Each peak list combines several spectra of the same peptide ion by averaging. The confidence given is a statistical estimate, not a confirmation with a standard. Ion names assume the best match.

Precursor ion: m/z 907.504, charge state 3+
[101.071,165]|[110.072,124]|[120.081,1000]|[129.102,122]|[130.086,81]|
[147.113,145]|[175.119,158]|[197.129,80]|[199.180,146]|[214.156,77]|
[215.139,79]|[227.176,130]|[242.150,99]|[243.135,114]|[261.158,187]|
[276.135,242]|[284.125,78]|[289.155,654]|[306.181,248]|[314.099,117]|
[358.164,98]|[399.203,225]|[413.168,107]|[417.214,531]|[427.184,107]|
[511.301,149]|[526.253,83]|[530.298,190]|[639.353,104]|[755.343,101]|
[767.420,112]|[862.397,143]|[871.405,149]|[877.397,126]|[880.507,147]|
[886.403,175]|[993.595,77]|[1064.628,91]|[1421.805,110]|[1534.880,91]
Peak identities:
immonium Q: 101.071
immonium H: 110.072
immonium F: 120.081
y1-H2O: 129.102
y1-NH3: 130.086
y1: 147.113
LT-H2O internal: 197.129
LI-CO internal: 199.180
QL-CO internal: 214.156
LT internal: 215.139
LI internal: 227.176
QL internal: 242.150
IE internal: 243.135
y2: 261.158
FQ internal: 276.135
b2: 289.155
IED internal: 358.164
b3-H2O: 399.203
b3: 417.214
y4: 511.301
b4: 530.298
y5: 639.353
y6: 767.420
y7: 880.507
y8: 993.595
y9: 1064.628
y12: 1421.805
y13: 1534.880
Call: [+27.9949]-LFQLIIEDSVLTQQALLQQHLNK
Confidence in the match: almost certain
Alternative assignments: none close
Monoisotopic mass: 2719.4909 Da | Intensity explained: 77% | Bond coverage: 13 of 22 | Organism: Escherichia coli | Order not fixed by the main ion series: L1-F2, I5-V10, T12-Q14, H20-L21

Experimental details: The sample analysed here came from Escherichia coli. Which fragmentation method? HCD.